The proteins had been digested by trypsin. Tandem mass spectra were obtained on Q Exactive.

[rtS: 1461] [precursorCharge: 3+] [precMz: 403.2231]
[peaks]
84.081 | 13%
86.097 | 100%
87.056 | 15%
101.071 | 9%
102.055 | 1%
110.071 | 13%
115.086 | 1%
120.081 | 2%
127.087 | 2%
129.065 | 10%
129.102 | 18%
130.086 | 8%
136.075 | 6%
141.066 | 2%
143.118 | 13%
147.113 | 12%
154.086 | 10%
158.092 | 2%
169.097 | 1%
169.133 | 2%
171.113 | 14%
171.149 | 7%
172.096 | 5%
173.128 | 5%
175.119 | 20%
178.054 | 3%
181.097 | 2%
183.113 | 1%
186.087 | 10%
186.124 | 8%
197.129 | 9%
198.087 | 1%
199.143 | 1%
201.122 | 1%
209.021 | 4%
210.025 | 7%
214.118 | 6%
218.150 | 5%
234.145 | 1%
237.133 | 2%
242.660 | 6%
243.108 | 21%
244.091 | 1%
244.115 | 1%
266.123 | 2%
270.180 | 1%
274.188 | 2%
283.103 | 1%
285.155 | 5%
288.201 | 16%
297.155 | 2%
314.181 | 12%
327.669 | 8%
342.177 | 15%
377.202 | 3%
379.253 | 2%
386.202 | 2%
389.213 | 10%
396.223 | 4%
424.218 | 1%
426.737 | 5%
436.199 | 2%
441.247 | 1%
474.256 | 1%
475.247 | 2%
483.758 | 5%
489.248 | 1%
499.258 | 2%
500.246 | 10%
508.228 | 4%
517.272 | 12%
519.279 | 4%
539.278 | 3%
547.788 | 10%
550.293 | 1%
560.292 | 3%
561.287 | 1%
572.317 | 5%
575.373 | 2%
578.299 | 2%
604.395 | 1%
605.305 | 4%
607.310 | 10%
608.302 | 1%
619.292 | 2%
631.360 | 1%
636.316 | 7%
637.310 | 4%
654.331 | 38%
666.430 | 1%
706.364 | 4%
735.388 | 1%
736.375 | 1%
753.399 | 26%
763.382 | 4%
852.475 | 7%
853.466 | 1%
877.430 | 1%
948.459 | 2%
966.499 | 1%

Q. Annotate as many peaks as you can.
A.
147.113  y1
218.150  y2
389.213  y4
517.272  y5
654.331  y6
327.669  y6 2+
753.399  y7
377.202  y7 2+
852.475  y8
426.737  y8 2+
483.758  y9 2+
519.279  y10 2+
547.788  y11 2+
171.113  b2
129.102  y1-H2O
130.086  y1-NH3
201.122  y2-NH3
314.181  y3-H2O
500.246  y5-NH3
637.310  y6-NH3
736.375  y7-NH3
475.247  y9-NH3 2+
539.278  y11-NH3 2+
143.118  a2
129.065  int. GA
158.092  int. AN-CO
171.149  int. VV-CO
186.087  int. AN
186.124  int. NV-CO
199.143  int. VV
214.118  int. NV
237.133  int. VH
243.108  int. GAN
266.123  int. HQ
285.155  int. ANV
342.177  int. GANV
84.081  imm(K-NH3)
86.097  imm(L/I)
87.056  imm(N)
101.071  imm(Q)
110.071  imm(H)

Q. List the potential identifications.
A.
1. LGANVVHQGNAK: 99%

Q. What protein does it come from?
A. Ribonuclease J (rnj, A0A9R0UBD9), residues 343 to 354.

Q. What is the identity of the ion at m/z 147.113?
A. The peak at m/z 147.113 belongs to y1, i.e. the last residue (K), charge 1+.